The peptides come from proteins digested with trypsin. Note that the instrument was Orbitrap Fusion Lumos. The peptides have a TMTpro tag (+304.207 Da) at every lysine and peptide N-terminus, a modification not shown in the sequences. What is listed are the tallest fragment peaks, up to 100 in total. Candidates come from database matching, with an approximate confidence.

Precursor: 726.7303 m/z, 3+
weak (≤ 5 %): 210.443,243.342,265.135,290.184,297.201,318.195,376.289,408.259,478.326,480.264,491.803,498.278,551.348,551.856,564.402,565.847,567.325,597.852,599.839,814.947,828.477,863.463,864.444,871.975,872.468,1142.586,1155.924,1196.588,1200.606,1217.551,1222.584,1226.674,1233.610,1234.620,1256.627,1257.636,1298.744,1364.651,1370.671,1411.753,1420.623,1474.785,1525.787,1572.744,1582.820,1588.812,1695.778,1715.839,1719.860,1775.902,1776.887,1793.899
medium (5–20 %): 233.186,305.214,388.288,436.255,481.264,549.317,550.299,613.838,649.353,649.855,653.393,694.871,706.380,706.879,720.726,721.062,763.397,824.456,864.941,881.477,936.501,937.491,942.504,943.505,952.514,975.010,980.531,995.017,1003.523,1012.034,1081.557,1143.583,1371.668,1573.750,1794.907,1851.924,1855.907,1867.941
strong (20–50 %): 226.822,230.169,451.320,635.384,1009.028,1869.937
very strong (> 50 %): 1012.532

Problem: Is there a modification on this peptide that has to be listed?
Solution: Yes, this peptide carries oxidation on W10.

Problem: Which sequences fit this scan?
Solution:
- MNKDEAGGNW(ox)K	good

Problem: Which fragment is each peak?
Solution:
cleaved tag 305.21
a(1) 408.26
b(1) 436.26
y(1) 451.32
b(3) 2+ 491.80
b(4) 2+ 549.32
b(2) 550.30
b(5) 2+ 613.84
y(2)-H2O 635.38
b(6) 2+ 649.35
b(6) 2+ 13C 649.86
y(2) 653.39
b(8) 2+ 706.38
b(8) 2+ 13C 706.88
precursor-H2O 3+ 720.73
precursor-NH3 3+ 721.06
b(9) 2+ 763.40
y(9) 2+ 814.95
y(4) 824.46
y(10)-NH3 2+ 863.46
b(10) 2+ 864.44
b(10) 2+ 13C 864.94
y(10) 2+ 871.98
y(5) 881.48
y(6) 952.51
y(7) 1081.56
y(8) 1196.59
b(5) 1226.67
b(8) 1411.75
b(9) 1525.79

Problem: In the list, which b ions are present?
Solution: b1, b2, b3, b4, b5, b6, b8, b9 and b10.

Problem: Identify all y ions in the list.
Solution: y1, y2, y4, y5, y6, y7, y8, y9 and y10.

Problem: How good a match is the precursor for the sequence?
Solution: A theoretical m/z of 726.7313 puts the error at -1.4 ppm.

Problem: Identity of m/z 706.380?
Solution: The peak at m/z 706.380 belongs to b(8) 2+, i.e. the first 8 residues (MNKDEAGG), charge 2+.